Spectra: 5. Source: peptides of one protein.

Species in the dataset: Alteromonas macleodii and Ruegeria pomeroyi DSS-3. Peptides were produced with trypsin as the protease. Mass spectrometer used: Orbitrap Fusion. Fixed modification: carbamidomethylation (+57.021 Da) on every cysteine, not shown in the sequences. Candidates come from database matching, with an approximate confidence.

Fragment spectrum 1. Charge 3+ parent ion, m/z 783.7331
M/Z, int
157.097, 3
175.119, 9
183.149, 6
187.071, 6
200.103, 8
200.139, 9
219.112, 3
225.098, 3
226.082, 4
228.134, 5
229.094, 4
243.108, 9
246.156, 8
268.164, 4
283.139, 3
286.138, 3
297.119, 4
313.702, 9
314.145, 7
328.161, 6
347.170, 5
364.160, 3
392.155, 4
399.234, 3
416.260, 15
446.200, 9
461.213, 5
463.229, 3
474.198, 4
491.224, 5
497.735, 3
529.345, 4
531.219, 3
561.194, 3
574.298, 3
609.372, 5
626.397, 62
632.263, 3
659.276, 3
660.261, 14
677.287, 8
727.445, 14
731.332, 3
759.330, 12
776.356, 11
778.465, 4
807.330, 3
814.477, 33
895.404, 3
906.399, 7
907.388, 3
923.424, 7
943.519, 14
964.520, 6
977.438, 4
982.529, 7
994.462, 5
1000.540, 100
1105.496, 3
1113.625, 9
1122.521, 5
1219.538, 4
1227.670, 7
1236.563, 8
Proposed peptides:
* VGGNYGEVFAQNIGESTPIGLAR (high)
Peak annotations: {"b2": 157.097, "y1": 175.119, "int(GE)": 187.071, "int(AQ)": 200.103, "int(NI-CO)": 200.139, "int(FA)": 219.112, "int(NI)": 228.134, "int(GGN)": 229.094, "int(QN)": 243.108, "y2": 246.156, "int(PIG)": 268.164, "int(GEV)": 286.138, "y6^2": 313.702, "int(AQN)": 314.145, "b4": 328.161, "int(FAQ)": 347.170, "int(GGNY)": 392.155, "y4-NH3": 399.234, "y4": 416.260, "int(FAQN)": 461.213, "a5": 463.229, "b5-NH3": 474.198, "b5": 491.224, "y5": 529.345, "b6-NH3": 531.219, "y6-NH3": 609.372, "y6": 626.397, "b7-H2O": 659.276, "b7-NH3": 660.261, "b7": 677.287, "y7": 727.445, "b8-NH3": 759.330, "b8": 776.356, "y8": 814.477, "b9-NH3": 906.399, "b9": 923.424, "y9": 943.519, "b10-NH3": 977.438, "y10-H2O": 982.529, "b10": 994.462, "y10": 1000.540, "b11-NH3": 1105.496, "y11": 1113.625, "b11": 1122.521, "b12-NH3": 1219.538, "y12": 1227.670, "b12": 1236.563}

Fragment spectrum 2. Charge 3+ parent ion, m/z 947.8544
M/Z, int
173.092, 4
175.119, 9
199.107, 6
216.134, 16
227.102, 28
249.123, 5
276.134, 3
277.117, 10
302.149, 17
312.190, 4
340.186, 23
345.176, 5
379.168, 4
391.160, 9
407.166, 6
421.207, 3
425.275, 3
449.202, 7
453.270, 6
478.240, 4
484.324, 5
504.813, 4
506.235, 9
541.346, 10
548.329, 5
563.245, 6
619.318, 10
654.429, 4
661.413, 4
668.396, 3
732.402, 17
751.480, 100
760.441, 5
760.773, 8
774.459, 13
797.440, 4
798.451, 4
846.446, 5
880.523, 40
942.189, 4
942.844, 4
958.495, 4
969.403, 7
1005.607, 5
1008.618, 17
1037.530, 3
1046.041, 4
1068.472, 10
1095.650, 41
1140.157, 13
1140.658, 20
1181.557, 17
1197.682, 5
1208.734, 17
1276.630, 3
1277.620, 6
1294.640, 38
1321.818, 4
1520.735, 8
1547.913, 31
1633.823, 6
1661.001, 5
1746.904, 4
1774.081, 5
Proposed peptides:
* ATFENPGDHVLLPEIISKEPLGPLVR (high)
Peak annotations: {"b2": 173.092, "y1": 175.119, "int(PE-CO)": 199.107, "int(SK)": 216.134, "int(PE)": 227.102, "int(TF)": 249.123, "int(FE)": 277.117, "b3-H2O": 302.149, "int(LPE)": 340.186, "int(SKE)": 345.176, "int(FEN)": 391.160, "int(PGDH)": 407.166, "a4": 421.207, "b4": 449.202, "int(LLPE)": 453.270, "y4": 484.324, "y9^2": 504.813, "int(PGDHV)": 506.235, "y5": 541.346, "y10^2": 548.329, "b5": 563.245, "int(PGDHVL)": 619.318, "y6": 654.429, "y12^2": 661.413, "int(PEIISK)": 668.396, "y7": 751.480, "y14^2": 774.459, "y8": 880.523, "b9": 969.403, "y18^2": 1005.607, "y9": 1008.618, "b19-NH3^2": 1037.530, "b19^2": 1046.041, "b10": 1068.472, "y10": 1095.650, "y21^2": 1140.157, "y21^2 13C": 1140.658, "b11": 1181.557, "y11": 1208.734, "b12-H2O": 1276.630, "b12-NH3": 1277.620, "b12": 1294.640, "y12": 1321.818, "b14": 1520.735, "y14": 1547.913, "b15": 1633.823, "y15": 1661.001, "b16": 1746.904, "y16": 1774.081}

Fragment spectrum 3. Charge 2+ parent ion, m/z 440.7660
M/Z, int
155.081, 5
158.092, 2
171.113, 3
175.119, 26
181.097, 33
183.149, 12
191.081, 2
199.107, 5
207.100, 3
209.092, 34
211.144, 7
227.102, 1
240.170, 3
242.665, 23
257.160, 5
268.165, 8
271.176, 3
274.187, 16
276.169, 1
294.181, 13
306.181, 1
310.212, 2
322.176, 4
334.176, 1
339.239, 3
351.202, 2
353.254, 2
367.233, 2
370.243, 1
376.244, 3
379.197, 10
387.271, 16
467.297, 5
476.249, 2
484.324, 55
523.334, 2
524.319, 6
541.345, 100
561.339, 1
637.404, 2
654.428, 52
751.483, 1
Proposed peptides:
* EPLGPLVR (high)
Peak annotations: {"int(GP)": 155.081, "y1-NH3": 158.092, "int(LG)": 171.113, "y1": 175.119, "int(PL-CO)": 183.149, "a2": 199.107, "b2-H2O": 209.092, "int(PL)": 211.144, "b2": 227.102, "y4^2": 242.665, "y2-NH3": 257.160, "int(PLG)": 268.165, "y5^2": 271.176, "y2": 274.187, "int(PLV)": 310.212, "b3-H2O": 322.176, "int(GPLV)": 367.233, "y3-NH3": 370.243, "y7^2": 376.244, "b4-H2O": 379.197, "y3": 387.271, "y4-NH3": 467.297, "b5-H2O": 476.249, "y4": 484.324, "y5-NH3": 524.319, "y5": 541.345, "y6-NH3": 637.404, "y6": 654.428, "y7": 751.483}

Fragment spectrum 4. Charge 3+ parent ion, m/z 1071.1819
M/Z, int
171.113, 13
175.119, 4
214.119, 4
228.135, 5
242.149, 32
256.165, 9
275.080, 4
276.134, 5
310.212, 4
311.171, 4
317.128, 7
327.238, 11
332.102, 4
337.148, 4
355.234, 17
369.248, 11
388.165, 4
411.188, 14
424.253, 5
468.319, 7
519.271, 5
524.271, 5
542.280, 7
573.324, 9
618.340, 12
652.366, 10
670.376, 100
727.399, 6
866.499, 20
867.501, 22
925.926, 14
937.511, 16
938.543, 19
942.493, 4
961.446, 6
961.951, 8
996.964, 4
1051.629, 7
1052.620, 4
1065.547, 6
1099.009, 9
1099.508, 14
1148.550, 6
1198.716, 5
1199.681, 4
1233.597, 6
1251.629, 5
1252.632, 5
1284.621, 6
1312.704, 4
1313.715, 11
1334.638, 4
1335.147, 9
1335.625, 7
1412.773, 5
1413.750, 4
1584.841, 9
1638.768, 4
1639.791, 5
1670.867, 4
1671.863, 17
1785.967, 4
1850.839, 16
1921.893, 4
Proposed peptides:
* LNCGVTTGLVGFAAPDSNGEWKGFDVALCR (high)
Peak annotations: {"y1": 175.119, "b2": 228.135, "b3": 388.165, "y4": 519.271, "y9-H2O^2": 524.271, "y5": 618.340, "y16^2": 925.926, "y17^2": 961.446, "y17^2 13C": 961.951, "y18^2": 996.964, "y9": 1065.547, "y20^2": 1099.009, "y20^2 13C": 1099.508, "y21^2": 1148.550, "y23^2": 1233.597, "y10": 1251.629, "y10 13C": 1252.632, "y25^2": 1334.638, "y25^2 13C": 1335.147, "y14": 1638.768, "y16": 1850.839, "y17": 1921.893}
Probably co-isolated: VAALLSGDVDFIAPVPPTDLK (2+, m/z 1069.59): b2 171.113, b3 242.149, b4 355.234, b5 468.319, y5 573.324, y6 670.376, b8 727.399, y8 866.499, y16 1670.867

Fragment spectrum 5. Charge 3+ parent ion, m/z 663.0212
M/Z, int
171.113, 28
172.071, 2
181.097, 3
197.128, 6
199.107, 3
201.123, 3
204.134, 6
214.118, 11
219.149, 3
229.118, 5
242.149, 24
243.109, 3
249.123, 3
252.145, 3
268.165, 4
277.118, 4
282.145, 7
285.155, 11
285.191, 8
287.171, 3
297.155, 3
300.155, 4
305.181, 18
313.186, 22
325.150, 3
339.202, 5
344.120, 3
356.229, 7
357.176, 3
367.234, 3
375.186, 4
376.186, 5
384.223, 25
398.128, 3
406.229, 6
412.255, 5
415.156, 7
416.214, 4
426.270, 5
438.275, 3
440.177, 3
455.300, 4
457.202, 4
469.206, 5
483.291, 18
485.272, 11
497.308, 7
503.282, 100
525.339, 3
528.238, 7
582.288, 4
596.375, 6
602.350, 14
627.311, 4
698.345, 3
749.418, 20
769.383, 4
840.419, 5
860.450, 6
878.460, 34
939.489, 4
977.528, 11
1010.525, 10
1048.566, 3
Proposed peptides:
* AVAAAVLGDGNAVEFVPTTGK (high)
Peak annotations: {"b2": 171.113, "int(GN)": 172.071, "int(PT-H2O)": 181.097, "int(VP)": 197.128, "int(PT)": 199.107, "int(VE-CO)": 201.123, "y2": 204.134, "int(AAA)": 214.118, "int(VE)": 229.118, "b3": 242.149, "int(GNA)": 243.109, "int(EF-CO)": 249.123, "y5^2": 252.145, "int(EF)": 277.118, "int(AVE-H2O)": 282.145, "int(NAV)": 285.155, "a4": 285.191, "y3-H2O": 287.171, "int(AVE)": 300.155, "y3": 305.181, "b4": 313.186, "int(GDGN)": 344.120, "a5": 356.229, "int(PTTG)": 357.176, "int(VEF)": 376.186, "b5": 384.223, "y4": 406.229, "a6": 455.300, "b6": 483.291, "y5-H2O": 485.272, "y5": 503.282, "b7": 596.375, "y6": 602.350, "y7": 749.418, "y8-H2O": 860.450, "y8": 878.460, "b11": 939.489, "y9": 977.528, "b12": 1010.525, "y10": 1048.566}

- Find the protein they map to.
  Glutamate/glutamine/aspartate/asparagine ABC transporter, periplasmic substrate-binding protein (SPO0519, Q5LW24, Ruegeria pomeroyi).

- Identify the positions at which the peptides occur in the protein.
  LNCGVTTGLVGFAAPDSNGEWKGFDVALCR (76-105), AVAAAVLGDGNAVEFVPTTGK (106-126), ATFENPGDHVLLPEIISKEPLGPLVR (246-271), EPLGPLVR (264-271), VGGNYGEVFAQNIGESTPIGLAR (340-362).

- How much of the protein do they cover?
  Residue count: 100 covered of 380 total (26%).